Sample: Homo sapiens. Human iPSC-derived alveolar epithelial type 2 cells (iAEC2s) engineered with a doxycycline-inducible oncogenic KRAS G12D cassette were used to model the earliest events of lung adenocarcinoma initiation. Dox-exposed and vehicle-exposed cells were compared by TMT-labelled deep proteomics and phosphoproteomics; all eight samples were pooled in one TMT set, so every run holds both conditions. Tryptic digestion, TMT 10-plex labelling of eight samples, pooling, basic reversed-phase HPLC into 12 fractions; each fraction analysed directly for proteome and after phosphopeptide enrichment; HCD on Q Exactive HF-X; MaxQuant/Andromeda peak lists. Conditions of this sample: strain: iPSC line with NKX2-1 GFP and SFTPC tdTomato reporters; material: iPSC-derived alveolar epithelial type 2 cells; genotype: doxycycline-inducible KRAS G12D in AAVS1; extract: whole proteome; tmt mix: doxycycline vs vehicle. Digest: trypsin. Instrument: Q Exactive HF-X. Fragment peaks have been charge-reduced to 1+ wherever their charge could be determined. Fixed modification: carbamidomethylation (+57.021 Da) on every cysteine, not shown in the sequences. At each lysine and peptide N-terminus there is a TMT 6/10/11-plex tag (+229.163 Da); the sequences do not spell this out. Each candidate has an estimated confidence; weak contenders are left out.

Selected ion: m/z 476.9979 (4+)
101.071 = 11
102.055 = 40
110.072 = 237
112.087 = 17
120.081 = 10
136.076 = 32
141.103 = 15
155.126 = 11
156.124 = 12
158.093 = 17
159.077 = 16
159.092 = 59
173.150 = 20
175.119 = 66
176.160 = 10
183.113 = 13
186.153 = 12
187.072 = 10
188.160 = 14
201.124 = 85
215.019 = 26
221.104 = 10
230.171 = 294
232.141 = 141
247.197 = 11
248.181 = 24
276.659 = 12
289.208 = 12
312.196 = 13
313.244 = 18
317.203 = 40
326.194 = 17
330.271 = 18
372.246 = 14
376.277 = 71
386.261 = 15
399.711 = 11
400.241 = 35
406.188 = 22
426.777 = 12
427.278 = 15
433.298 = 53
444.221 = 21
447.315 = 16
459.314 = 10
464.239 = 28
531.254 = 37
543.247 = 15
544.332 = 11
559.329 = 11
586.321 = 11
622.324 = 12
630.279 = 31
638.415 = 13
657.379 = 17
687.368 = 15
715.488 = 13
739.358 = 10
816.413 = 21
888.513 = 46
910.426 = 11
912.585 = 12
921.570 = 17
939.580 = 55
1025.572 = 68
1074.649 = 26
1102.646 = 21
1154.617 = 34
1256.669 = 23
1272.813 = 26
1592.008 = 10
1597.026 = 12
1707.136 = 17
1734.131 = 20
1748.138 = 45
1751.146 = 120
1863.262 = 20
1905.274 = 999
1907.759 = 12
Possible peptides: {"SM[Oxidation]WTEHKSPDGR": 0.99}
Modifications: oxidation on M2
Formula: C76[13C]8H131N21[15N]2O25S
Matched intensity: 36%
Organism: Homo sapiens
Measured neutral mass: 1903.962 Da
Residues whose order the peaks leave open: W3-T4, P9-D10
Peak annotations: 175.119 y1; 232.141 y2; 444.221 y4; 531.254 y5; 888.513 y6; 1025.572 y7; 1154.617 y8; 317.203 b1; 464.239 b2; 158.093 y1-NH3; 400.241 b2-CH4SO; 586.321 b3-CH4SO; 687.368 b4-CH4SO; 816.413 b5-CH4SO; 289.208 a1; 622.324 a3; 657.379 int KSPD; 102.055 immonium E; 110.072 immonium H; 112.087 immonium R-NH3; 159.092 immonium W; 230.171 tag ion